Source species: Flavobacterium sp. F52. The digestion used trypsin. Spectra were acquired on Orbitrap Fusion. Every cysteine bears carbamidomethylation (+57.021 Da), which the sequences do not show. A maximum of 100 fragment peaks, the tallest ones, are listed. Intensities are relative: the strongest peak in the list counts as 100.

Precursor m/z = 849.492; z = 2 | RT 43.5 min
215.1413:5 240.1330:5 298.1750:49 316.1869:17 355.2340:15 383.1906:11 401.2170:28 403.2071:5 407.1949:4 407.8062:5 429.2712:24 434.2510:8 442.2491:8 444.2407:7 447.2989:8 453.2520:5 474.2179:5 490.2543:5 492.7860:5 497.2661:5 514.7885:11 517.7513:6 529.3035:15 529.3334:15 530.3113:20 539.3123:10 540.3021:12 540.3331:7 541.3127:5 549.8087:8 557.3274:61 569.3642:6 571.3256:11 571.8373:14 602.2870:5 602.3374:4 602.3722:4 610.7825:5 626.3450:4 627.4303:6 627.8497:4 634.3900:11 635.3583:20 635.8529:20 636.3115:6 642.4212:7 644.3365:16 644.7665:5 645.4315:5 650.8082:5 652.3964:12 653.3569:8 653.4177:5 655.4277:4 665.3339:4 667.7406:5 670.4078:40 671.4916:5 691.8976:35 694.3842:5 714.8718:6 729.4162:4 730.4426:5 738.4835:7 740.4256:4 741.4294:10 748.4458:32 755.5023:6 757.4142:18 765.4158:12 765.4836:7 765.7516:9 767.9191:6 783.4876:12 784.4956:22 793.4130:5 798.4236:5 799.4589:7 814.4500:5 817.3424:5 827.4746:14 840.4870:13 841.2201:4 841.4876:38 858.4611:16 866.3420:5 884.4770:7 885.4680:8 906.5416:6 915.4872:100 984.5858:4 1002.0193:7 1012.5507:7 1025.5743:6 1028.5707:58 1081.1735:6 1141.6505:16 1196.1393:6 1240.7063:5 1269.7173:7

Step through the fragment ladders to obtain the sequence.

For precursor m/z 849.492 and charge 2+: neutral mass 1696.969 Da.

y series, read from the C-terminus, beginning at water plus a proton (19.018):
y? 401.2170: +382.1992 = an unread stretch
y? 529.3035: +128.0865 = K
y? 644.3365: +115.0330 = D
y? 757.4142: +113.0777 = L/I
y? 858.4611: +101.0469 = T
y? 915.4872: +57.0261 = G
y? 1028.5707: +113.0835 = L/I
y? 1141.6505: +113.0798 = L/I
y? 1269.7173: +128.0668 = Q
From the end of the y ladder to the whole peptide (MH+): 428.26 = an unread stretch

The b ladder begins at 1.007 (a proton) and is read from the N-terminus:
b? 316.1869: +315.1796 = an unread stretch
b? 429.2712: +113.0843 = L/I
b? 557.3274: +128.0562 = Q
b? 670.4078: +113.0804 = L/I
b? 783.4876: +113.0798 = L/I

The steps fix {315.1796}LQLLGTLDK{382.1992}, where a mass stands for residues that they leave open. L = Leu or Ile.

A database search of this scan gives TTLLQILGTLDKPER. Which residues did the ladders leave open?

315.1796 Da is TTL, whose residues add up to 315.179.
382.1992 Da is PER, whose residues add up to 382.196.
Whole peptide: calculated 1696.972 Da, measured 1696.969.

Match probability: 99%
Peak labels:
ion	m/z
b3-H2O	298.1750
b3	316.1869
int. LLQ	355.2340
y3	401.2170
b4	429.2712
y9^2+	514.7885
y4	529.3035
a5	529.3334
b5-H2O	539.3123
b5-NH3	540.3021
b5	557.3274
y10^2+	571.3256
y11-H2O^2+	626.3450
y11^2+	635.3583
y5	644.3365
b6-H2O	652.3964
b6	670.4078
y12^2+	691.8976
y13^2+	748.4458
a7	755.5023
y6	757.4142
b7-H2O	765.4836
b7	783.4876
precursor-H2O^2+	840.4870
y7	858.4611
y8	915.4872
y9	1028.5707
y10	1141.6505
y11	1269.7173